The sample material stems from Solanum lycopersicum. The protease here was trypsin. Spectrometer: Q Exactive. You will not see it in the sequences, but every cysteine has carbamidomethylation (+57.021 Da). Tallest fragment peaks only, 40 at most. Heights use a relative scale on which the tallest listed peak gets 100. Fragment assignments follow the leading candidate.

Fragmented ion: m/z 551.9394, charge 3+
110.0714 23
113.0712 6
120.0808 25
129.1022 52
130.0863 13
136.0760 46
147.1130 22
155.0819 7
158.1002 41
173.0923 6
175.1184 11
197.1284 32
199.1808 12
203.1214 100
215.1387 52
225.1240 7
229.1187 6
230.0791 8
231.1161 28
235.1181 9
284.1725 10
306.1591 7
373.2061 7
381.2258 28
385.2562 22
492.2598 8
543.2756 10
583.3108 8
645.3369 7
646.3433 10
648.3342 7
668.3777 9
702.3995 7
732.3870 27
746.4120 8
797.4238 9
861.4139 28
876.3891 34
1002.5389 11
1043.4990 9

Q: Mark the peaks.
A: {"110.0714": "immonium H", "129.1022": "y1-H2O", "130.0863": "y1-NH3", "136.0760": "immonium Y", "147.1130": "y1", "203.1214": "a2", "231.1161": "b2", "284.1725": "y2", "373.2061": "y6²⁺", "381.2258": "y3", "492.2598": "y4-NH3", "583.3108": "y10²⁺", "1002.5389": "y9"}

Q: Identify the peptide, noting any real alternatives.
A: MVEEYSGLHVQPHK (prob. 0.99)

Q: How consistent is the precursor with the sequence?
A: The mass error is -1.0 ppm, as the calculated m/z is 551.9400.

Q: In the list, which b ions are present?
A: b2.

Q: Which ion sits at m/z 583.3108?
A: You are looking at y10²⁺ at m/z 583.3108, which corresponds to the last 10 residues (YSGLHVQPHK), charge 2+.